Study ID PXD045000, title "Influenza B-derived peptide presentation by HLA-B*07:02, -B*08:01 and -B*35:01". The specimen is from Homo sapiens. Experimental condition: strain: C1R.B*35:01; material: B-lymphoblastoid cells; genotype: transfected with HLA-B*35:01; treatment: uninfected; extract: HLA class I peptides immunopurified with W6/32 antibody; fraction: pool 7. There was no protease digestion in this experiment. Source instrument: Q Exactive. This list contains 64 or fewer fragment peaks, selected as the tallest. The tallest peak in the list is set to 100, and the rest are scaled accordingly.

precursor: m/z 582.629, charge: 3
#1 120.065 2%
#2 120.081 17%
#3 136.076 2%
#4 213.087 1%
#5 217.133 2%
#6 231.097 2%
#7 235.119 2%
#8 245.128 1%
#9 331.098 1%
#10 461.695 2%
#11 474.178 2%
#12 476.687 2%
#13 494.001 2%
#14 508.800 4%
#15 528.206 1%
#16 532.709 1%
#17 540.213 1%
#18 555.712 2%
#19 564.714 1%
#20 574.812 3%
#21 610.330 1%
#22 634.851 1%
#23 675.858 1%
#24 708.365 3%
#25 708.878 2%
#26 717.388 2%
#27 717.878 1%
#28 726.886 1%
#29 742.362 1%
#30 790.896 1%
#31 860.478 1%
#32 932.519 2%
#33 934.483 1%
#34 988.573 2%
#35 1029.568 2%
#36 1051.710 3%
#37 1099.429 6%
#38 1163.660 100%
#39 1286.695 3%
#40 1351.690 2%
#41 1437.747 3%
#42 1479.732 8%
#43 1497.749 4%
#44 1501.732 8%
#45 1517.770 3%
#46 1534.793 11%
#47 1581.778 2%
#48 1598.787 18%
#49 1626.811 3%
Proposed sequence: FPENLRHLKNTM[Oxidation]ET
Confidence in the match: 0.90
Mods: oxidation on M12 | Molecular formula: C75H120N22O24S | Calculated monoisotopic mass: 1744.8567 Da | Intensity explained: 34% | From protein: HLA class II histocompatibility antigen gamma chain (CD74, P04233) | Residues: 162-175 | Species: Homo sapiens | Residues whose order the peaks leave open: E3-T11
Peaks accounted for:
#1 120.065 2% <y_1>
#2 120.081 17% <imm(F)>
#3 136.076 2% <?>
#4 213.087 1% <?>
#5 217.133 2% <a_2>
#6 231.097 2% <y_2-H2O>
#7 235.119 2% <?>
#8 245.128 1% <b_2>
#9 331.098 1% <?>
#10 461.695 2% <?>
#11 474.178 2% <?>
#12 476.687 2% <?>
#13 494.001 2% <?>
#14 508.800 4% <?>
#15 528.206 1% <?>
#16 532.709 1% <?>
#17 540.213 1% <?>
#18 555.712 2% <?>
#19 564.714 1% <?>
#20 574.812 3% <?>
#21 610.330 1% <int PENLR>
#22 634.851 1% <?>
#23 675.858 1% <b_11^2>
#24 708.365 3% <?>
#25 708.878 2% <?>
#26 717.388 2% <?>
#27 717.878 1% <?>
#28 726.886 1% <?>
#29 742.362 1% <y_12-H2O^2>
#30 790.896 1% <y_13-H2O^2>
#31 860.478 1% <?>
#32 932.519 2% <?>
#33 934.483 1% <?>
#34 988.573 2% <?>
#35 1029.568 2% <?>
#36 1051.710 3% <?>
#37 1099.429 6% <?>
#38 1163.660 100% <?>
#39 1286.695 3% <?>
#40 1351.690 2% <?>
#41 1437.747 3% <?>
#42 1479.732 8% <b_12-H2O>
#43 1497.749 4% <b_12>
#44 1501.732 8% <y_12>
#45 1517.770 3% <?>
#46 1534.793 11% <y_13-CH4SO>
#47 1581.778 2% <y_13-NH3>
#48 1598.787 18% <y_13>
#49 1626.811 3% <b_13>